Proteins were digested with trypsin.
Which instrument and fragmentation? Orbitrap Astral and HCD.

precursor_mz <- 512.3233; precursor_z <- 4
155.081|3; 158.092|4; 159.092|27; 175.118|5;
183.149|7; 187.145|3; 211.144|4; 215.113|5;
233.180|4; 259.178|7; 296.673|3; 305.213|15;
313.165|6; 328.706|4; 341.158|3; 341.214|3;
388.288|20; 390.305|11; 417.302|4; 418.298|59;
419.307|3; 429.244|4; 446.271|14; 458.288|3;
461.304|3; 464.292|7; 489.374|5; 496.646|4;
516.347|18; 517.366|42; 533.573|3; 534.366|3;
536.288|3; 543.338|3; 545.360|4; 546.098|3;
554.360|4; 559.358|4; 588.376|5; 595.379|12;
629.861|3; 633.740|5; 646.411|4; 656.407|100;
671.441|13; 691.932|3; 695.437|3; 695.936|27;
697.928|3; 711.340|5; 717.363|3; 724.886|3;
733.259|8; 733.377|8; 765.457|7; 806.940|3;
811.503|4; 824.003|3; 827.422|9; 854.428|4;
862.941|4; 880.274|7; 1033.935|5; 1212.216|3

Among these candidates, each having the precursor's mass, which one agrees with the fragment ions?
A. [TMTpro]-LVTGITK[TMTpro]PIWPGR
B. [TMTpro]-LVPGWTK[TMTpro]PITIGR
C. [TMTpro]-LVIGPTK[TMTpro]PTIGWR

Candidate B: [TMTpro]-LVPGWTK[TMTpro]PITIGR.

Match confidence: 99%
Labelled peaks: y1 +R (175.118); y4 +TIG (446.271); y5 +I (559.358); y6 +P (656.407); y6^2 (328.706); y8^2 +TK[TMTpro] (595.379); y11^2 +PGW (765.457); b1 +[TMTpro]-L (418.298); b2 +V (517.366); b4 +PG (671.441); b7^2 +WTK[TMTpro] (695.936); y1-17 (158.092); y2-17 (215.113); y4-17 (429.244); a1 (390.305); a2 (489.374); int PG (155.081); int PI-28 (183.149); int PI (211.144); int PGW (341.158); imm. W (159.092); cleaved tag (305.213)